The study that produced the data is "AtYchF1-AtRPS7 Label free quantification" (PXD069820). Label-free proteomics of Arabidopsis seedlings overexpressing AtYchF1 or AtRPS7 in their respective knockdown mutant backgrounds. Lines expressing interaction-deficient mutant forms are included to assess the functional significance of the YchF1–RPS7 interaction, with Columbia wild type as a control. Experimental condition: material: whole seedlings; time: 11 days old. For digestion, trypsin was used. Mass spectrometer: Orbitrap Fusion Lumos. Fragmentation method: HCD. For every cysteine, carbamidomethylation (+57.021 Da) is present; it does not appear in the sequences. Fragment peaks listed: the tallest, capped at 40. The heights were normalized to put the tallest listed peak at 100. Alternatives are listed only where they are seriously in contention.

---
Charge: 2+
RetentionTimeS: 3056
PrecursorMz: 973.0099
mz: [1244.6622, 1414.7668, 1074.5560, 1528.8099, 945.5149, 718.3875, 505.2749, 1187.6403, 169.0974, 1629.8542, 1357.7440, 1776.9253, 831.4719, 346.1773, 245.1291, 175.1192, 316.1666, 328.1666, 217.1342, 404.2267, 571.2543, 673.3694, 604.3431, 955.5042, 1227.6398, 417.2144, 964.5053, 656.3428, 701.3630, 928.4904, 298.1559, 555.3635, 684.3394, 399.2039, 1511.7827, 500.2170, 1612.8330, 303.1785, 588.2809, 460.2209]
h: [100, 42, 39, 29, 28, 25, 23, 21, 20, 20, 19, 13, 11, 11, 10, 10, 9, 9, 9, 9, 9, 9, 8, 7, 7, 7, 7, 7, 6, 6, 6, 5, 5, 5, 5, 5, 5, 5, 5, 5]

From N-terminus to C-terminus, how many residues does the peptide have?
18 residues.

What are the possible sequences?
#1 APFTNGLGLENINVTTQR (prob. 99%)

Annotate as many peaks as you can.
[(169.0974, "b2"), (175.1192, "y1"), (217.1342, "internal-PF-CO"), (245.1291, "internal-PF"), (298.1559, "b3-H2O"), (303.1785, "y2"), (316.1666, "b3"), (328.1666, "internal-PFT-H2O"), (346.1773, "internal-PFT"), (399.2039, "b4-H2O"), (404.2267, "y3"), (417.2144, "b4"), (460.2209, "internal-PFTN"), (505.2749, "y4"), (571.2543, "b6-NH3"), (588.2809, "b6"), (604.3431, "y5"), (673.3694, "a7"), (684.3394, "b7-NH3"), (701.3630, "b7"), (718.3875, "y6"), (831.4719, "y7"), (928.4904, "y8-NH3"), (945.5149, "y8"), (964.5053, "precursor-NH3^2"), (1074.5560, "y9"), (1187.6403, "y10"), (1227.6398, "b12"), (1244.6622, "y11"), (1357.7440, "y12"), (1414.7668, "y13"), (1511.7827, "y14-NH3"), (1528.8099, "y14"), (1612.8330, "y15-NH3"), (1629.8542, "y15"), (1776.9253, "y16")]